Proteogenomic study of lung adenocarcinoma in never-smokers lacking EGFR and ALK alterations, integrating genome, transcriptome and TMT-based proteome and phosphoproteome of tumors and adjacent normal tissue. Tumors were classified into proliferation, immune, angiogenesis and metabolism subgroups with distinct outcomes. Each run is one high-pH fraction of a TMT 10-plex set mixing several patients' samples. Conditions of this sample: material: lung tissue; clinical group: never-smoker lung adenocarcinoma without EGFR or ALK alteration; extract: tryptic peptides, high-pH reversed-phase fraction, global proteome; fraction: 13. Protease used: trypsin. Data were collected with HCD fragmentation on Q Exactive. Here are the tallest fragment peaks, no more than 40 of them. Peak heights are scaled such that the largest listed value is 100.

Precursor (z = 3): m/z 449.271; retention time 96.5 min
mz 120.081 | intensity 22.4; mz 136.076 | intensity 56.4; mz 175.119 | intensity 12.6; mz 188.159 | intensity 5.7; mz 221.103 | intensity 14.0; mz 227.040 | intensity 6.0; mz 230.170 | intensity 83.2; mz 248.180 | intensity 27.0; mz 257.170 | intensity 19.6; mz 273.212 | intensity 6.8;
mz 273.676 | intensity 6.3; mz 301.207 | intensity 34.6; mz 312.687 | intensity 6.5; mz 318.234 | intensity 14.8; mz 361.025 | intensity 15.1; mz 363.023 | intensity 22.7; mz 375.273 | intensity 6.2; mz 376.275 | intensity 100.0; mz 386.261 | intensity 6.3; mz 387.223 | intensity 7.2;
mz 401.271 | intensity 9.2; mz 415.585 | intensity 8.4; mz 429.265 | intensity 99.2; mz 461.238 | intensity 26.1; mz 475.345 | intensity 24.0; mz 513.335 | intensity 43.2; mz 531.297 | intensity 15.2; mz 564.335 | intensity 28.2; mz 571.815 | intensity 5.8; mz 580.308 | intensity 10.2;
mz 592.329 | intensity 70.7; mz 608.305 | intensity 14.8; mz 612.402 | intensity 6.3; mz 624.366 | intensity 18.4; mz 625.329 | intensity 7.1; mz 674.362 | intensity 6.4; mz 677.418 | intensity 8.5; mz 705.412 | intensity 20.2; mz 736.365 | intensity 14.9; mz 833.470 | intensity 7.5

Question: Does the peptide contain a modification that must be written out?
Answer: Yes, it is modified: a TMT 6/10/11-plex tag on the N-terminus and a TMT 6/10/11-plex tag on K7.

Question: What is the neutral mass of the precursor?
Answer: That works out to 1344.791 Da: (m/z − 1.00728) × 3.

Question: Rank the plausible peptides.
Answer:
1. (tmt)-AQYLQHK(tmt) (prob. 99%)

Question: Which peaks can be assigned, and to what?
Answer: 136.076 is imm(Y) | 230.170 is cleaved tag | 257.170 is y2++ | 273.212 is a1 | 301.207 is b1 | 312.687 is y3-NH3++ | 376.275 is y1 | 401.271 is a2 | 429.265 is b2 | 513.335 is y2 | 564.335 is a3 | 592.329 is b3 | 624.366 is y3-NH3 | 677.418 is a4 | 705.412 is b4 | 833.470 is b5

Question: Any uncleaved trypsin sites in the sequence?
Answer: Zero.

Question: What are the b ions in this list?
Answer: b1, b2, b3, b4 and b5.

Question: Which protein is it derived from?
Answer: HMG domain-containing protein 4 (HMGXB4, Q9UGU5), residues 460 to 466.